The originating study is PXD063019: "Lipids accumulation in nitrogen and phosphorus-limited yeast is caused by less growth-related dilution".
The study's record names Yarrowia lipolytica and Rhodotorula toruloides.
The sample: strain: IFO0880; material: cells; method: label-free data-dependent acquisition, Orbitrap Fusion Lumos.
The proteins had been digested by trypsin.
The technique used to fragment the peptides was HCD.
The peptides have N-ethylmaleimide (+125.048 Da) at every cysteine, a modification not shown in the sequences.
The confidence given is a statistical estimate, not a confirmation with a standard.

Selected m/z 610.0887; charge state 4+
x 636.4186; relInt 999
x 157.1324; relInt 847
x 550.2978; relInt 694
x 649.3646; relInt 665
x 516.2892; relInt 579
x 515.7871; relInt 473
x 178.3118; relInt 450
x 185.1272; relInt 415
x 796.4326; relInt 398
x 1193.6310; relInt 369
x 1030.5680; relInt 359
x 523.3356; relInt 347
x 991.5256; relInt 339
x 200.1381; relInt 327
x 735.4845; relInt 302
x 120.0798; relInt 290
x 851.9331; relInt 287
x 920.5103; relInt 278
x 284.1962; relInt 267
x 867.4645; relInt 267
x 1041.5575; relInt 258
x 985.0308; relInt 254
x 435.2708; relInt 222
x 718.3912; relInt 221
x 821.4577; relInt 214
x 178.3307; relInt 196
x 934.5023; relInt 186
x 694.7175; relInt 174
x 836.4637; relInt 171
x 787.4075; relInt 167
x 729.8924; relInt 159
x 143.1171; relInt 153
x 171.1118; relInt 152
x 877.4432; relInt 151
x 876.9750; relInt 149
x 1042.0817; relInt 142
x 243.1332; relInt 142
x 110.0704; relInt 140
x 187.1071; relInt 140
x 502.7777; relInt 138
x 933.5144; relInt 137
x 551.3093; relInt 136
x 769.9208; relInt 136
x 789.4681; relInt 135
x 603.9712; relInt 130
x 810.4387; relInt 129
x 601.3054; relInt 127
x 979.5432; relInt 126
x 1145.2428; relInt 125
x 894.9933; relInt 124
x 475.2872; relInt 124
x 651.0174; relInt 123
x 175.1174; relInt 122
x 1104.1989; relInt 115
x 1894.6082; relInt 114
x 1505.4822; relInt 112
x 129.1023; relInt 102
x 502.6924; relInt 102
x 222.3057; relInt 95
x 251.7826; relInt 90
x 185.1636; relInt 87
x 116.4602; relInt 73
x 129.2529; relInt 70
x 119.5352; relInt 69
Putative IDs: {"AVRPVLVEN[+0.9840]HKPTQAFVDFLR": "very high"}
Modified residues: deamidation on N9
Elemental formula: C112H177N31O30
Theoretical neutral mass: 2436.3278 Da
Share of listed intensity explained: 42%
From protein: Armadillo-type fold (FGENESH: predicted gene_17.100, A0A0K3CVP4)
Location: 343-363
Taxon: Rhodotorula toruloides
Precursor neutral mass: 2436.326 Da
Fragment assignments: 110.0704 is imm H, 120.0798 is imm F, 143.1171 is a2, 171.1118 is b2, 175.1174 is y1, 435.2708 is y3, 523.3356 is b5, 550.2978 is y4, 601.3054 is y15+++, 636.4186 is b6, 649.3646 is y5, 729.8924 is y12++, 735.4845 is b7, 787.4075 is y13++, 796.4326 is y6, 821.4577 is b15++, 851.9331 is y14++, 867.4645 is y7, 894.9933 is b16++, 979.5432 is b9, 1193.6310 is y10